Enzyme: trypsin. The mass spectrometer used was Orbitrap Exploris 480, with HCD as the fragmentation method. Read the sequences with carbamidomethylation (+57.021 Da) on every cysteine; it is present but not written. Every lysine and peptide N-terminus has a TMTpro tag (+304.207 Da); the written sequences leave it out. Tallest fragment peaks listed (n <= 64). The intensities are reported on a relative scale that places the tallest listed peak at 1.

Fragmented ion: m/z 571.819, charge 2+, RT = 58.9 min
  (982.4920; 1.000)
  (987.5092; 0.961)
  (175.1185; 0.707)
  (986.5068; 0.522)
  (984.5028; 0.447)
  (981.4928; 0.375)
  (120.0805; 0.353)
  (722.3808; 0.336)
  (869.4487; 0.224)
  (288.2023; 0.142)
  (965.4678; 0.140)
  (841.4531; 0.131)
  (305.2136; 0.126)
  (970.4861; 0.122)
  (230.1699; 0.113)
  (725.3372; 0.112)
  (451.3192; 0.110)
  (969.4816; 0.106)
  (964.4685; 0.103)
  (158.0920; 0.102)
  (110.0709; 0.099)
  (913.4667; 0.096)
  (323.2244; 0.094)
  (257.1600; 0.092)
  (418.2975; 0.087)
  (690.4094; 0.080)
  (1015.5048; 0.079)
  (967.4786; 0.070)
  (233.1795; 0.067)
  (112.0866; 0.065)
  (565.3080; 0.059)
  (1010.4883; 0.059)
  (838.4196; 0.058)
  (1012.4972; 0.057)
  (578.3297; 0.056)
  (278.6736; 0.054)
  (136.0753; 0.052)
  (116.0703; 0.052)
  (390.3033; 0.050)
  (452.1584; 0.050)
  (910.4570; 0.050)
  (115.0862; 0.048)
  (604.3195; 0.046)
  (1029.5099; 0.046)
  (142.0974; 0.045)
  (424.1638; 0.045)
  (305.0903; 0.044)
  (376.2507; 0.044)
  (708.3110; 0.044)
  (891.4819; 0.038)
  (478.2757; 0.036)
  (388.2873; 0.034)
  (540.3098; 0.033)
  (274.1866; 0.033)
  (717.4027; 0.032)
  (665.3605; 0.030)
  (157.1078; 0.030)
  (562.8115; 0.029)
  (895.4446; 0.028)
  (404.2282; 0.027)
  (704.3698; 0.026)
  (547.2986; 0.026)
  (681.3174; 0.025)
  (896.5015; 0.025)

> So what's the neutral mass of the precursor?
1141.623 Da, i.e. (m/z − 1.00728) × 2.

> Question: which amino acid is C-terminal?
Arginine, written R.

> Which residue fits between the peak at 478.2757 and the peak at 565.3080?
The gap comes to 87.0323. The residue that fits is serine (S), residue mass 87.0320.

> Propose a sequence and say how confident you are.
1. LCSGFVR (99%)

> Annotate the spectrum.
175.1185: y(1), 274.1866: y(2), 478.2757: y(4), 565.3080: y(5), 725.3372: y(6), 418.2975: b(1), 578.3297: b(2), 665.3605: b(3), 722.3808: b(4), 869.4487: b(5), 157.1078: y(1)-18, 158.0920: y(1)-17, 257.1600: y(2)-17, 404.2282: y(3)-17, 547.2986: y(5)-18, 708.3110: y(6)-17, 704.3698: b(4)-18, 390.3033: a(1), 841.4531: a(5), 562.8115: p-18(2+), 305.0903: int CSG, 452.1584: int CSGF, 112.0866: imm. R-17, 120.0805: imm. F, 305.2136: cleaved tag

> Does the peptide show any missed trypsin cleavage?
None present.

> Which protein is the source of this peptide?
von Willebrand factor (VWF, P04275), residues 1871 to 1877.

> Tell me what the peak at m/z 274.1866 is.
The peak at m/z 274.1866 is assigned to y(2), which represents the last 2 residues (VR), charge 1+.

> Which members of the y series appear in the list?
y1, y2, y4, y5 and y6.